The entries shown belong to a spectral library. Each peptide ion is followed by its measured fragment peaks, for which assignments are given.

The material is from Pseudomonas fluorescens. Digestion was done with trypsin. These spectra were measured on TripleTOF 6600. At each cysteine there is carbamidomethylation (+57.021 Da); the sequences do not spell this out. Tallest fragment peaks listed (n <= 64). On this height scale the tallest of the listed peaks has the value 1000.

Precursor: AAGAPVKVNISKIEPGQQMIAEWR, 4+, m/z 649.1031
* 86.094 206 <L/I immonium>
* 101.071 48 <Q immonium>
* 104.051 36 <M immonium>
* 115.086 66 <a2>
* 120.080 48
* 129.103 58
* 143.079 72 <b2>
* 172.116 36
* 185.126 58 <int(IA)>
* 200.108 108
* 201.118 72
* 233.140 48
* 243.143 78 <a4>
* 271.141 81 <b4>
* 361.199 133 <y2>
* 490.236 88 <y3>
* 515.272 42
* 561.279 982 <y4>
* 572.353 58
* 580.785 48
* 597.365 48
* 607.313 172
* 623.983 48
* 650.855 54
* 651.013 133
* 651.248 97
* 674.357 1000 <y5>
* 689.927 71
* 730.401 54
* 733.367 48
* 738.370 44
* 740.403 42
* 769.374 64
* 775.101 326 <y20³⁺>
* 788.398 42
* 799.443 66
* 805.398 557 <y6>
* 808.447 54
* 818.111 59
* 828.431 52
* 831.469 51
* 866.523 48
* 886.514 36
* 900.544 44
* 921.553 50 <b10>
* 929.561 42
* 933.458 168 <y7>
* 934.459 226
* 1064.589 48
* 1108.685 39
* 1118.540 45 <y9>
* 1211.742 54
* 1215.587 203 <y10>
* 1261.667 54 <y23²⁺>
* 1296.661 463
* 1344.639 72 <y11>
* 1518.863 151
* 1603.825 48
* 1660.959 72 <b17>
* 1788.995 183 <b18>
* 1920.019 131 <b19>
* 2324.277 212
* 2451.327 89 <y22>
* 2594.355 218
Conf.: firm